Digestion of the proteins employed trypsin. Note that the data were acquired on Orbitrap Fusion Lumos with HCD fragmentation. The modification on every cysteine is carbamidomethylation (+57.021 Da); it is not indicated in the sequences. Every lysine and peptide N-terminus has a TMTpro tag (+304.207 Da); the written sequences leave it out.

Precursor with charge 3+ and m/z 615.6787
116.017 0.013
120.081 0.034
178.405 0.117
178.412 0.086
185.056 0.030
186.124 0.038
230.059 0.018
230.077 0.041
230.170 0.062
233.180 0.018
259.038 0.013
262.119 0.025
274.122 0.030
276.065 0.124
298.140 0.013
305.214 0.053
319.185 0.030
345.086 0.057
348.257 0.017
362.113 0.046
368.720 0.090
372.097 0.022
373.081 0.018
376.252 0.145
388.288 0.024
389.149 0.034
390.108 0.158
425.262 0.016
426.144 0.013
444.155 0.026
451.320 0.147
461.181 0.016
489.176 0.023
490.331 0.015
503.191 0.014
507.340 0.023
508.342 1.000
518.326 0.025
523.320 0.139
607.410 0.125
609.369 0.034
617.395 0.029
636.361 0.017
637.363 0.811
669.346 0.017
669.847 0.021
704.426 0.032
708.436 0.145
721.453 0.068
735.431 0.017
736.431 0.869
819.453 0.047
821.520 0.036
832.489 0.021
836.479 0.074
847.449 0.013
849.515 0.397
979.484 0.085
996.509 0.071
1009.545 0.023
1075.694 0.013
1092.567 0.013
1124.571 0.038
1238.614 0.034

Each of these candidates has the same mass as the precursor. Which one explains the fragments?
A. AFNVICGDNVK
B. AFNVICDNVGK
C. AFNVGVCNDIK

Answer: B (AFNVICDNVGK). A count of matched b and y ions gives 9 for A, 14 for B and 5 for C.

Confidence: near certain
Annotation: 451.32 [y1+]; 508.34 [y2+]; 607.41 [y3+]; 721.45 [y4+]; 836.48 [y5+]; 996.51 [y6+]; 376.25 [b1+]; 523.32 [b2+]; 637.36 [b3+]; 736.43 [b4+]; 849.52 [b5+]; 1009.55 [b6+]; 1124.57 [b7+]; 1238.61 [b8+]; 490.33 [y2-H2O+]; 704.43 [y4-NH3+]; 819.45 [y5-NH3+]; 979.48 [y6-NH3+]; 1092.57 [y7-NH3+]; 832.49 [b5-NH3+]; 348.26 [a1+]; 609.37 [a3+]; 708.44 [a4+]; 821.52 [a5+]; 230.08 [internal DN]; 262.12 [internal FN]; 274.12 [internal IC]; 276.07 [internal CD]; 389.15 [internal ICD]; 390.11 [internal CDN]; 489.18 [internal CDNV]; 503.19 [internal ICDN]; 120.08 [imm(F)]; 305.21 [cleaved tag]